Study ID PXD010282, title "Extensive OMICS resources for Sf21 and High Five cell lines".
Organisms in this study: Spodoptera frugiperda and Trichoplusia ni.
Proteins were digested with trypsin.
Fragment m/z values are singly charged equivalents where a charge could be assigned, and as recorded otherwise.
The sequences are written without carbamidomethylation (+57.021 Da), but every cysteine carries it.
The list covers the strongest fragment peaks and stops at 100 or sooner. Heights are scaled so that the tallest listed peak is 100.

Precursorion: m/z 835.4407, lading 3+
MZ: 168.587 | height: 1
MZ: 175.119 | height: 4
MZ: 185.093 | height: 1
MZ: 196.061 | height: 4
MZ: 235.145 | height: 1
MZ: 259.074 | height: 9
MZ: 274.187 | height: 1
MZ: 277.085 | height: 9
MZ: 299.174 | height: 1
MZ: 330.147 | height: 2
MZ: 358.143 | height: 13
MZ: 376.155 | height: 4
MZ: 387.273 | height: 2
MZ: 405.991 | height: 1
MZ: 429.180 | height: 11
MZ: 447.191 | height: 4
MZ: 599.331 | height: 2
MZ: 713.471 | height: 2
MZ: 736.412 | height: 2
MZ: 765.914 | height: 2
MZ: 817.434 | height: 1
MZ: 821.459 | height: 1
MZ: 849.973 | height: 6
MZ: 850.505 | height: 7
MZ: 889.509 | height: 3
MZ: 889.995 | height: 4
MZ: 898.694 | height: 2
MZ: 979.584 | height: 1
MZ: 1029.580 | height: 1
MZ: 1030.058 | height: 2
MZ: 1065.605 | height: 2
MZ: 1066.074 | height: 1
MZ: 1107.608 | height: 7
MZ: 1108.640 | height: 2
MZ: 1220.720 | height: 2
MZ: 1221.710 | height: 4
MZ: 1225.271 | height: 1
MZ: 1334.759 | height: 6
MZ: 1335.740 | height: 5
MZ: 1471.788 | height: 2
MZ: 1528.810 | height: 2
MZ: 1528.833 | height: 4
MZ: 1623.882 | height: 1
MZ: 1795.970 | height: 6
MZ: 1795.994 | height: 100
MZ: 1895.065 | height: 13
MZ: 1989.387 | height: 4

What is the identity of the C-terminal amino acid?
R, that is, arginine.

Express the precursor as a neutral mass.
Mass (neutral) 2503.300 Da, computed as (m/z − 1.00728) × 3.

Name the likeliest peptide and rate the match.
EM[Oxidation]VAYVPGIGHNLQEHNIVLVR (99%)

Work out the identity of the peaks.
ion	m/z
y1	175.12
b2-18	259.07
y2	274.19
b2	277.09
b3-18	358.14
b3	376.16
y3	387.27
b4-18	429.18
b4	447.19
y6	713.47
y12^2	736.41
y14^2	821.46
y15^2	849.97
y16-18^2	889.51
y16-17^2	890.00
y8	979.58
y18^2	1029.58
y10	1220.72
y11	1334.76
y13	1528.83
y16	1795.99
y17	1895.07